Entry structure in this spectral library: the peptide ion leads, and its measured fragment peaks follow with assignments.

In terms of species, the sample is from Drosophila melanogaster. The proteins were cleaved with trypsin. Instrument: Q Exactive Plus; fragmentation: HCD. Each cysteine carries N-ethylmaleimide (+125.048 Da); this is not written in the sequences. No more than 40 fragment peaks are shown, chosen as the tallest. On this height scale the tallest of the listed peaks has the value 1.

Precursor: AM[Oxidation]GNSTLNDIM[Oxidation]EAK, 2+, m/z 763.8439
* 120.081,0.22
* 129.102,0.73 y1-H2O
* 130.087,0.21 y1-NH3
* 138.055,1.00
* 147.113,0.32 y1
* 155.082,0.30 b2-CH4SO
* 175.119,0.34
* 202.054,0.62
* 204.135,0.36
* 215.119,0.19
* 218.150,0.26 y2
* 219.080,0.72 b2
* 224.822,0.24
* 233.129,0.60
* 243.113,0.23
* 261.124,0.29
* 262.151,0.18
* 276.102,0.27 b3
* 347.193,0.16 y3
* 460.150,0.18 b5-NH3
* 494.229,0.26 y4
* 496.910,0.15
* 517.275,0.22
* 670.845,0.38
* 671.315,0.56
* 731.845,0.43 precursor-CH4SO^2+
* 741.387,0.19
* 744.733,0.23
* 753.872,0.23
* 754.835,0.24 precursor-H2O^2+
* 836.383,0.50 y7
* 880.448,0.19
* 936.479,0.19
* 949.471,0.25 y8
* 1050.511,0.46 y9
* 1073.544,0.30 y10-CH4SO
* 1137.544,0.27 y10
* 1244.601,0.23
* 1308.609,0.64 y12
* 1460.861,0.16
Certainty: very strong

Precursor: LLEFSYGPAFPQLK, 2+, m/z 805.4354
* 119.082,0.16
* 120.081,0.34 immonium F
* 129.103,0.31 y1-H2O
* 130.087,0.10 y1-NH3
* 136.076,0.30 immonium Y
* 147.113,0.19 y1
* 173.129,0.09
* 175.119,0.15
* 187.108,0.11
* 195.076,0.09
* 199.181,0.64 a2
* 200.140,0.08
* 201.124,0.16
* 213.087,0.09
* 226.119,0.14 internal-PQ
* 227.176,0.57 b2
* 230.114,0.49
* 243.134,0.17 internal-LE
* 249.124,0.09
* 260.197,0.08 y2
* 339.203,0.10 internal-PQL
* 343.198,0.17
* 346.141,0.12
* 356.218,0.27 b3
* 485.309,1.00 y4
* 624.334,0.17
* 632.378,0.15 y5
* 690.836,0.12
* 737.421,0.18
* 800.467,0.37 y7
* 857.489,0.60 y8
* 937.536,0.12
* 954.452,0.16
* 1020.553,0.33 y9
* 1036.049,0.09
* 1072.545,0.11
* 1092.586,0.10
* 1107.584,0.45 y10
* 1254.654,0.25 y11
* 1383.698,0.19 y12
Certainty: very strong

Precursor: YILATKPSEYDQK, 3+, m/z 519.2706
* 110.072,0.06
* 119.049,0.03
* 120.081,0.10
* 129.103,0.44 y1-H2O
* 130.087,0.06 y1-NH3
* 136.076,0.59 immonium Y
* 143.118,0.04
* 147.113,0.11 y1
* 149.045,0.04
* 157.134,0.04 internal-LA-CO
* 159.065,0.04
* 167.056,0.28
* 173.129,0.05
* 175.119,0.04
* 185.129,0.07 internal-LA
* 212.140,0.06 internal-TK-H2O
* 223.064,0.05
* 230.150,0.16 internal-TK
* 239.095,0.08
* 249.160,0.67 a2
* 257.161,0.06 y2-H2O
* 258.145,0.11 y2-NH3
* 275.172,0.10 y2
* 277.155,0.16 b2
* 281.051,0.05
* 299.062,1.00
* 344.977,0.13
* 359.029,0.11
* 415.037,0.24
* 433.698,0.03 y7^2+
* 548.271,0.05 y9^2+
* 583.788,0.08 y10^2+
* 592.225,0.04 internal-PSEYD
* 631.324,0.03 y11-H2O^2+
* 631.823,0.04 y11-NH3^2+
* 640.331,0.32 y11^2+
* 696.873,0.03 y12^2+
* 769.336,0.03 y6
* 866.390,0.40 y7
* 1005.490,0.07
Certainty: very strong

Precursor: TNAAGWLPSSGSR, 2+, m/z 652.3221
* 101.071,0.14
* 102.056,0.10
* 110.072,0.31
* 120.081,0.30
* 129.103,0.93
* 130.086,0.15
* 136.076,0.26
* 147.113,0.23
* 155.118,0.07
* 169.134,0.10
* 173.129,0.11
* 175.119,0.35 y1
* 183.149,0.09
* 197.129,0.13
* 199.181,0.09
* 216.098,0.51 b2
* 254.150,0.17
* 287.135,0.46 b3
* 310.213,0.08
* 355.070,0.08
* 359.029,0.22
* 387.703,0.09
* 429.089,0.08
* 498.340,0.12
* 590.290,1.00 y6
* 620.319,0.10
* 697.332,0.08 b7-NH3
* 699.414,0.11
* 703.373,0.58 y7
* 774.399,0.35
* 800.951,0.11
* 814.435,0.10
* 859.466,0.13
* 863.387,0.11
* 889.455,0.26 y8
* 943.484,0.12
* 946.473,0.63 y9
* 1017.511,0.25 y10
* 1075.575,0.10
* 1088.552,0.16 y11
Certainty: very strong